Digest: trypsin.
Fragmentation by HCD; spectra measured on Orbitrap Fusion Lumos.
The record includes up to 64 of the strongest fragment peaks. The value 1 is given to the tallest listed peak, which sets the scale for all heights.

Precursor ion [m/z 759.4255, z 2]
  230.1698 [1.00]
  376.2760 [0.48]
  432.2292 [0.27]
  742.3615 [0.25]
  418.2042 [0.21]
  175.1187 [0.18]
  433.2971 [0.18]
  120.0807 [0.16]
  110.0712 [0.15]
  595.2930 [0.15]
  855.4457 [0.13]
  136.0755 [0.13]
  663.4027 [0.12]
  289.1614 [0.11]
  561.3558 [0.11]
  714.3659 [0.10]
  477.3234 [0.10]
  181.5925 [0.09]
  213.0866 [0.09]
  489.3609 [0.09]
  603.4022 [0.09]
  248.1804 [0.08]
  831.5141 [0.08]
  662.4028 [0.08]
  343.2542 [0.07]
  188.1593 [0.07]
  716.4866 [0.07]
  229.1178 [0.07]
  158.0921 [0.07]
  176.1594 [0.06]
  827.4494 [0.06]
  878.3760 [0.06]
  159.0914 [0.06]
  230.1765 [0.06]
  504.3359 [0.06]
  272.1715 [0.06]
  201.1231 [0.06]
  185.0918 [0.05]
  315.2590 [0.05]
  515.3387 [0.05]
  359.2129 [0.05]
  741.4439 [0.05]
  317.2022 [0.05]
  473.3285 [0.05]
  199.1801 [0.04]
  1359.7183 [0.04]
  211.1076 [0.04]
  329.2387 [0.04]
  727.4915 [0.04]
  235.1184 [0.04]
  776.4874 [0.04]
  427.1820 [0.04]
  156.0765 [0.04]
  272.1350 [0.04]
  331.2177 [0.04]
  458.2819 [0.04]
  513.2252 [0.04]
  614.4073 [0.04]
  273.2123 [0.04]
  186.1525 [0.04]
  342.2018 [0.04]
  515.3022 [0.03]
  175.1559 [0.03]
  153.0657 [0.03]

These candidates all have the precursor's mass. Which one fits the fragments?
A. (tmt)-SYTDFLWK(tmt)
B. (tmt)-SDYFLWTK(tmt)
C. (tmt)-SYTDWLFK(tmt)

B, namely (tmt)-SDYFLWTK(tmt).

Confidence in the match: very high
Fragment assignments: [(120.08, "imm(F)"), (136.08, "imm(Y)"), (159.09, "imm(W)"), (230.17, "cleaved tag"), (317.20, "b1"), (376.28, "y1"), (432.23, "b2"), (477.32, "y2"), (595.29, "b3"), (663.40, "y3"), (714.37, "a4"), (742.36, "b4"), (776.49, "y4"), (827.45, "a5"), (855.45, "b5")]